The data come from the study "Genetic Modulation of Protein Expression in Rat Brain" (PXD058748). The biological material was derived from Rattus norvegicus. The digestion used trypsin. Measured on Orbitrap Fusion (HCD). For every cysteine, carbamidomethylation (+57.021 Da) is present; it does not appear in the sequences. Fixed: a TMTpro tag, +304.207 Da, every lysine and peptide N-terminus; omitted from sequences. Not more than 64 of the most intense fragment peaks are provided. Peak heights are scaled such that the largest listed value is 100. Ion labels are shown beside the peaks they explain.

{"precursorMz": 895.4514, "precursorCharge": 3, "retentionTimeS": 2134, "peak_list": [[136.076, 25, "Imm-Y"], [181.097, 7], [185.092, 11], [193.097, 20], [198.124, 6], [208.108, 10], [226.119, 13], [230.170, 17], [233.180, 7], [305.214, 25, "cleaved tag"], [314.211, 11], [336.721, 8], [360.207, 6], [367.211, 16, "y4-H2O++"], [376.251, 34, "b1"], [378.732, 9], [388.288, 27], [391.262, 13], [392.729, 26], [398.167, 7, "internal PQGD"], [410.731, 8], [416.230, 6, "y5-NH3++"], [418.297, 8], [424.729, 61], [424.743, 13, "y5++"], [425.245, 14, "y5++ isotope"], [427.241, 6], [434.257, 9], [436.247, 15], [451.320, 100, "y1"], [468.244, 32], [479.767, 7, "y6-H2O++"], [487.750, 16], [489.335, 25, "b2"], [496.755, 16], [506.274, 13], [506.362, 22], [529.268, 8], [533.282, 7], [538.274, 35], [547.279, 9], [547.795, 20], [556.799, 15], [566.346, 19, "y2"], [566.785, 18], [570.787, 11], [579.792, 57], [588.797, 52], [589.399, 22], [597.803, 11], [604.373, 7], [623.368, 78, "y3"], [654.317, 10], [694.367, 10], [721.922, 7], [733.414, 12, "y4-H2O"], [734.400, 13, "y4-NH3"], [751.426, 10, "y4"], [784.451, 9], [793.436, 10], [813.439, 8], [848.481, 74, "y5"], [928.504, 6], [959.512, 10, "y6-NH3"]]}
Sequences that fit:
#1 ALM[+15.9949]M[+15.9949]ESGTTMVGYQPQGDK (prob. 45%)
#2 ALMM[+15.9949]ESGTTM[+15.9949]VGYQPQGDK (prob. 25%)
#3 ALM[+15.9949]MESGTTM[+15.9949]VGYQPQGDK (prob. 15%)
Source protein: Glutamate decarboxylase 1 (Gad1, P18088) | Measured neutral mass: 2683.332 Da